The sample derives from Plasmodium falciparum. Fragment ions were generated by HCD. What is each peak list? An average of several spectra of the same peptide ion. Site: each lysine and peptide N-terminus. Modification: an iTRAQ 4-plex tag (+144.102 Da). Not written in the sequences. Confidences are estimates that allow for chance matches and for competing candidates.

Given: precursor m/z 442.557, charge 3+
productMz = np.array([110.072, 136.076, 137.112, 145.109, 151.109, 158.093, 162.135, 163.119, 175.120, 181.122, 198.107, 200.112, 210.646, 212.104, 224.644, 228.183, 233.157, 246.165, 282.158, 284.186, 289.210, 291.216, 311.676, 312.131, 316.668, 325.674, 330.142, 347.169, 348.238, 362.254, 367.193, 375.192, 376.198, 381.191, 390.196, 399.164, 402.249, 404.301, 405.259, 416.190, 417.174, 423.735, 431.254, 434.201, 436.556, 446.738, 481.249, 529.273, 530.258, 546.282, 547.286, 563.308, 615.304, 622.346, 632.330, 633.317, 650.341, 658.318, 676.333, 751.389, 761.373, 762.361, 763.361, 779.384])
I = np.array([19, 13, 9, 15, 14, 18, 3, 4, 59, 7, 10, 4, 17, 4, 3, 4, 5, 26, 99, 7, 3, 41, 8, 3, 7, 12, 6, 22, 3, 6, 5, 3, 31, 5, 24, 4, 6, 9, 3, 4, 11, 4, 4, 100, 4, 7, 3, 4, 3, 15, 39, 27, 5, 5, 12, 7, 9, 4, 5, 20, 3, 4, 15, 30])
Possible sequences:
  RFDSELSGDR | 99%
Modified residues: only the fixed ones | Chemical formula: C52[13C]3H88N17[15N]O20
Fragment assignments: 145.11 intact tag | 151.11 b1^2 | 158.09 y1-17 | 175.12 y1 | 224.64 b2^2 | 282.16 b3^2 | 316.67 b4-18^2 | 325.67 b4^2 | 330.14 y3-17 | 347.17 y3 | 381.19 b5-18^2 | 390.20 b5^2 | 416.19 y4-18 | 417.17 y4-17 | 431.25 b2-17 | 434.20 y4 | 436.56 precursor-18^3 | 446.74 b6^2 | 481.25 b7-18^2 | 529.27 y5-18 | 530.26 y5-17 | 546.28 b3-17 | 547.29 y5 | 563.31 b3 | 622.35 a4 | 632.33 b4-18 | 633.32 b4-17 | 650.34 b4 | 658.32 y6-18 | 676.33 y6 | 751.39 a5 | 761.37 b5-18 | 762.36 b5-17 | 763.36 y7 | 779.38 b5